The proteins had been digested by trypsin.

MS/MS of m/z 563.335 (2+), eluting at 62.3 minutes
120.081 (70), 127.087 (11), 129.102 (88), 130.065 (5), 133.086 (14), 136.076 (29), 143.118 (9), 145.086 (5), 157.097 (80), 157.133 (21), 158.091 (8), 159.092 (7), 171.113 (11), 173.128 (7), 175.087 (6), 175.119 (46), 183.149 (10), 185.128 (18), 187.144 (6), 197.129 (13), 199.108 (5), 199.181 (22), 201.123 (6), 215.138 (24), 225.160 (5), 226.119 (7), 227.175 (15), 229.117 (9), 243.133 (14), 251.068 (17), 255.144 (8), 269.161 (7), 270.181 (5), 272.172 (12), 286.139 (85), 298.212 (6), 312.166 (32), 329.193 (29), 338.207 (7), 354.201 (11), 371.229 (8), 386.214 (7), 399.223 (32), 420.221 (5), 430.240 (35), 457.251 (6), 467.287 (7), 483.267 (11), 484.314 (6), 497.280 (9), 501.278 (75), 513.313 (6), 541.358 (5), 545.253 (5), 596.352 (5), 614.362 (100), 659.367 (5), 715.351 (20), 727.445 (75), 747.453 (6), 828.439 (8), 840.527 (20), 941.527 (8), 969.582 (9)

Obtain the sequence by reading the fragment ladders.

The precursor's neutral mass is 1124.655 Da, given m/z 563.335 and charge 2+.

The y series goes from the C-terminus, and its starting value is water plus a proton (19.018):
y1 175.119: +156.101 = R
y3 329.193: +154.074 = a mass that would fit G + P
y4 430.240: +101.047 = T
y5 501.278: +71.038 = A
y6 614.362: +113.084 = L/I
y7 727.445: +113.083 = L/I
y8 840.527: +113.082 = L/I
Gap from the last y ion to MH+: 285.14 = a mass that would fit E + R, or V + W

We read the b series from the N-terminus, starting from a proton (1.007):
b 157.097: +156.090 = a mass that would fit R, or G + V
b 286.139: +129.042 = E
b 399.223: +113.084 = L/I

Together the steps give [gap 156.090]ELLLAT[gap 154.074]R, with each open stretch written as its mass. L is written for L/I.

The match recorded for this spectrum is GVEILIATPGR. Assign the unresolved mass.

- GV: calculated 156.090, observed 156.090
- PG: calculated 154.074, observed 154.074
Total: 1124.655 Da calculated, 1124.655 Da from the precursor.

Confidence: 98%
Peak assignments: 129.10 -> a2+; 157.10 -> b2+; 157.13 -> int. IA-CO; 158.09 -> y1-NH3+; 171.11 -> int. TP-CO; 175.12 -> y1+; 185.13 -> int. IA; 199.11 -> int. TP; 199.18 -> int. IL-CO; 201.12 -> int. VE-CO; 215.14 -> int. EI-CO; 227.18 -> int. IL; 229.12 -> int. VE; 243.13 -> int. EI; 286.14 -> b3+; 298.21 -> int. LIA; 312.17 -> y3-NH3+; 329.19 -> y3+; 371.23 -> a4+; 399.22 -> b4+; 430.24 -> y4+; 483.27 -> y5-H2O+; 501.28 -> y5+; 596.35 -> y6-H2O+; 614.36 -> y6+; 727.45 -> y7+; 840.53 -> y8+